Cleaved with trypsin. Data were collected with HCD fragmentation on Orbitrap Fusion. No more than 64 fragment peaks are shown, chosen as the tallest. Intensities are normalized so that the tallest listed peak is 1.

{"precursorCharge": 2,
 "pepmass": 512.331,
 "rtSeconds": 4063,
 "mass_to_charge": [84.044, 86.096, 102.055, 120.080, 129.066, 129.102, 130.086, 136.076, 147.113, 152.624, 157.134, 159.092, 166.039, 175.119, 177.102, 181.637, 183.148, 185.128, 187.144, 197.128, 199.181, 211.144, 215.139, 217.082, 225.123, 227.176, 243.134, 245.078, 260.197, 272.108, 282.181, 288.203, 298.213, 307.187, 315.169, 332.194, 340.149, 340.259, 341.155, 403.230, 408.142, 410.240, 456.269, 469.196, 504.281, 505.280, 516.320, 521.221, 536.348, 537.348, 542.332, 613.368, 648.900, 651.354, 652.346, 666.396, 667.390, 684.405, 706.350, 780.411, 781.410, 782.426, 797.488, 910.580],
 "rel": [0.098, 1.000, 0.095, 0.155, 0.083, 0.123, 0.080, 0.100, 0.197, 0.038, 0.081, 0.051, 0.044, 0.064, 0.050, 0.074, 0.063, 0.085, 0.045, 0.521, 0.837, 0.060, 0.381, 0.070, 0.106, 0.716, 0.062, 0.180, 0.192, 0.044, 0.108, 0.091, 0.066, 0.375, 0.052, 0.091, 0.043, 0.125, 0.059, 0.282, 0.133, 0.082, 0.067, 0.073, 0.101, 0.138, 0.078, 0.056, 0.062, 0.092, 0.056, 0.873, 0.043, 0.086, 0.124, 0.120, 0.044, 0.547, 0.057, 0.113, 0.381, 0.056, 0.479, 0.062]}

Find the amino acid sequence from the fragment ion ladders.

The precursor at m/z 512.331, charge 2+, has a neutral mass of 1022.647 Da.

We read the y series from the C-terminus, starting from water plus a proton (19.018):
y1 147.113: +128.095 = K
y3 332.194: +185.081 = a gap that could be A + N, or G + Q
y4 403.230: +71.036 = A
y5 516.320: +113.090 = L/I
y6 613.368: +97.048 = P
y7 684.405: +71.037 = A
y8 797.488: +113.083 = L/I
y9 910.580: +113.092 = L/I
Mass difference, last y ion to MH+: 113.07 = L/I

Reading from the N-terminal end, the b series starts at a proton (1.007):
b2 227.176: +226.169 = maybe L/I + L/I
b3 340.259: +113.083 = L/I

Reading, N- to C-terminus: LLLAPLA(185.081 Da)K (unresolved stretches are given as masses). Leu and Ile weigh the same, so both are written L.

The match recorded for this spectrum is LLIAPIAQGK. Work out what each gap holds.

185.081 = QG (calculated 185.080)
The whole peptide comes to 1022.649 Da, against 1022.647 measured.

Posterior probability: 0.99
Peaks accounted for: y1 147.113 | y3 332.194 | y4 403.230 | y5 516.320 | y6 613.368 | y6^2 307.187 | y7 684.405 | y8 797.488 | y9 910.580 | b2 227.176 | b3 340.259 | y1-H2O 129.102 | y1-NH3 130.086 | y3-NH3 315.169 | a2 199.181 | int. IA-CO 157.134 | int. PI-CO 183.148 | int. IA 185.128 | int. PI 211.144 | int. IAP 282.181 | int. LIA 298.213 | int. PIAQ 410.240 | imm Q-NH3 84.044 | imm L/I 86.096